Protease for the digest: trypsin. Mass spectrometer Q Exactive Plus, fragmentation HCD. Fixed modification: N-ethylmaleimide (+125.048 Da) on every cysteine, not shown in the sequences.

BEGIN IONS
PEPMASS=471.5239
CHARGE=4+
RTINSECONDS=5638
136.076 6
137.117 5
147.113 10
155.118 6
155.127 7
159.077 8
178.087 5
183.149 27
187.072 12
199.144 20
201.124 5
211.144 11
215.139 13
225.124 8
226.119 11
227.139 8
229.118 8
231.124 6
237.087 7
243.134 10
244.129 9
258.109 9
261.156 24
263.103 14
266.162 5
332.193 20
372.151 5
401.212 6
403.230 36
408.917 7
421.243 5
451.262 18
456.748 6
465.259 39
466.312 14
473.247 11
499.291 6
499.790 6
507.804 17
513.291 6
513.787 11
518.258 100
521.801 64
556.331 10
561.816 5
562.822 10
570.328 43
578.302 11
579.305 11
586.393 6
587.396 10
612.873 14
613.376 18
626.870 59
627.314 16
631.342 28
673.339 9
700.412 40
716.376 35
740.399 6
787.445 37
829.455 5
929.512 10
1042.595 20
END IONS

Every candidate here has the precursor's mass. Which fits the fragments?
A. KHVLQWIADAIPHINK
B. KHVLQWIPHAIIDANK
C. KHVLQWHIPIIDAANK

C - KHVLQWHIPIIDAANK.

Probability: 99%
Peaks accounted for:
- 147.113: y(1)
- 159.077: internal DA-CO
- 183.149: internal IP-CO
- 187.072: internal DA
- 201.124: internal ID-CO
- 211.144: internal IP
- 229.118: internal ID
- 244.129: y(2)-NH3
- 258.109: internal DAA
- 261.156: y(2)
- 266.162: b(2)
- 332.193: y(3)
- 372.151: internal DAAN
- 403.230: y(4)
- 421.243: y(8) 2+
- 456.748: b(7)-NH3 2+
- 465.259: b(7) 2+
- 513.291: b(8)-NH3 2+
- 518.258: y(5)
- 521.801: b(8) 2+
- 561.816: b(9)-NH3 2+
- 570.328: b(9) 2+
- 626.870: b(10) 2+
- 631.342: y(6)
- 929.512: b(7)
- 1042.595: b(8)